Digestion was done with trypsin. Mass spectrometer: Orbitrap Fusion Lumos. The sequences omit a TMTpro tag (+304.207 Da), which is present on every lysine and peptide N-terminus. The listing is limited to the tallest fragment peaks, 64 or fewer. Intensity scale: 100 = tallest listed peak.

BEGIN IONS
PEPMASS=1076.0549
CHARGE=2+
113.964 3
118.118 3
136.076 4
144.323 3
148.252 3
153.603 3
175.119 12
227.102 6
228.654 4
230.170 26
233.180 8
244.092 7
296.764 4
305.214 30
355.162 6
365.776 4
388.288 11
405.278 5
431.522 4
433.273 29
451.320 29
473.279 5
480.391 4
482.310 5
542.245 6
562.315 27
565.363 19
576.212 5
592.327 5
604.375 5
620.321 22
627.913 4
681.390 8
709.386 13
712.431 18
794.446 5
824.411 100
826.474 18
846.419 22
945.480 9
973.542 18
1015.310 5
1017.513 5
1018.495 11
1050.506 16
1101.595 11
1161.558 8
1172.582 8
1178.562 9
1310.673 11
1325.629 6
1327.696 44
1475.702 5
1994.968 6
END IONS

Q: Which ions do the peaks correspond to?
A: 451.320 (y1+), 565.363 (y2+), 712.431 (y3+), 826.474 (y4+), 973.542 (y5+), 1101.595 (y6+), 1327.696 (y8+), 433.273 (b1+), 562.315 (b2+), 709.386 (b3+), 824.411 (b4+), 1050.506 (b6+), 1178.562 (b7+), 1325.629 (b8+), 1310.673 (y8-NH3+), 405.278 (a1+), 681.390 (a3+), 227.102 (PE internal), 355.162 (PEQ internal), 305.214 (intact tag)

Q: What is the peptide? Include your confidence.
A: {"QEFDPEQFNFNK": 0.99}

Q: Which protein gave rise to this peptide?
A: GDP-D-glucose phosphorylase 1 (Gdpgp1, Q3TLS3), residues 117 to 128.

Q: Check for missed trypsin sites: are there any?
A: None present.

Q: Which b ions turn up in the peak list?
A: b1, b2, b3, b4, b6, b7 and b8.